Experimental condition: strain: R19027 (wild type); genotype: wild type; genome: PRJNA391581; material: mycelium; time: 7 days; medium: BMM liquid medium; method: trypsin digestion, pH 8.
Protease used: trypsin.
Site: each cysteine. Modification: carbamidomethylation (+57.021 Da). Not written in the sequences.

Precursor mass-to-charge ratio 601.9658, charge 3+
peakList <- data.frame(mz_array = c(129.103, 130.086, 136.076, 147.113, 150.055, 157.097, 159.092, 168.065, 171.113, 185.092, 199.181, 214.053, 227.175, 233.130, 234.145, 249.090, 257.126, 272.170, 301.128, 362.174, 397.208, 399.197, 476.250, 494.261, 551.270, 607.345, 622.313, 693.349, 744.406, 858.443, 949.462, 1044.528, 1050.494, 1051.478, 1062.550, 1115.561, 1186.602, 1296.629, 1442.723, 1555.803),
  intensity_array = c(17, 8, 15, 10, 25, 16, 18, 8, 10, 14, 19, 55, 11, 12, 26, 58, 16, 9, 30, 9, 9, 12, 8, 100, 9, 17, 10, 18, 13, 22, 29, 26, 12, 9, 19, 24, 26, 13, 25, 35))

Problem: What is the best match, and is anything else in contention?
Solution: TM(+15.99)LGAQAAWNHLPYSK
P(correct): 99%

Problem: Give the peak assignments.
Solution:
129.10: y1-H2O
130.09: y1-NH3
136.08: imm. Y
147.11: y1
159.09: imm. W
171.11: int. LG
185.09: b2-CH4SO
234.15: y2
249.09: b2
257.13: int. GAQ
301.13: int. WN
362.17: b3
397.21: y3
476.25: y4-H2O
494.26: y4
551.27: int. WNHL
607.35: y5
693.35: y12++
744.41: y6
858.44: y7
1044.53: y8
1115.56: y9
1186.60: y10
1442.72: y13
1555.80: y14

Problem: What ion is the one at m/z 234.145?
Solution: The signal at m/z 234.145 corresponds to y2, namely the last 2 residues (SK), charge 1+.